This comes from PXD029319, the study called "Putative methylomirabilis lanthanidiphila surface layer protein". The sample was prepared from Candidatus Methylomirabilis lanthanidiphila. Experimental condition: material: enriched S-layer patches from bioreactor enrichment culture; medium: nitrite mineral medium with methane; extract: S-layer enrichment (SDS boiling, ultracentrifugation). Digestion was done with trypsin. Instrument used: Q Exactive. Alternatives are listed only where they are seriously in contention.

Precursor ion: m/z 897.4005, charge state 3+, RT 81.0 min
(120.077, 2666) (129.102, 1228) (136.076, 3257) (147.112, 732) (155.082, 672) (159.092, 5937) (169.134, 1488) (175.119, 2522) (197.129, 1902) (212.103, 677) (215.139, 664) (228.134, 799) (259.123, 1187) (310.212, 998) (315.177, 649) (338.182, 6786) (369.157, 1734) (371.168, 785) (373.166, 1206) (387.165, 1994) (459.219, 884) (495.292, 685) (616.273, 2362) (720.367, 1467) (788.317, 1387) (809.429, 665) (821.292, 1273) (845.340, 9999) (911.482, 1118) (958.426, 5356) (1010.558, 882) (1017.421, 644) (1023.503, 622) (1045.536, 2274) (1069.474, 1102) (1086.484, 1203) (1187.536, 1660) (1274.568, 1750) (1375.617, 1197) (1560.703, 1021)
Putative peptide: EAWMN(+0.98)GMPVINATSTQLGGDYDYR (0.95)
Modified residues: deamidation on N5 | Elemental formula: C116H172N30O40S2 | Mass error: +0.3 ppm | Cleavages seen: 14 of 23 | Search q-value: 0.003 | Protein's organism: Candidatus Methylomirabilis | Residues whose order the peaks leave open: E1-W3, M4-M7, P8-V9, N11-A12, G19-D20, Y21-D22
Identified fragments: 175.119 y1, 338.182 y2, 616.273 y4, 788.317 y6, 845.340 y7, 958.426 y8, 1086.484 y9, 1187.536 y10, 1274.568 y11, 1375.617 y12, 1560.703 y14, 387.165 b3, 821.292 b7, 1017.421 b9, 1069.474 y9-NH3, 369.157 b3-H2O, 169.134 PV-CO internal, 197.129 PV internal, 228.134 IN internal, 310.212 PVI internal, 495.292 PVINA internal, 136.076 imm. Y, 159.092 imm. W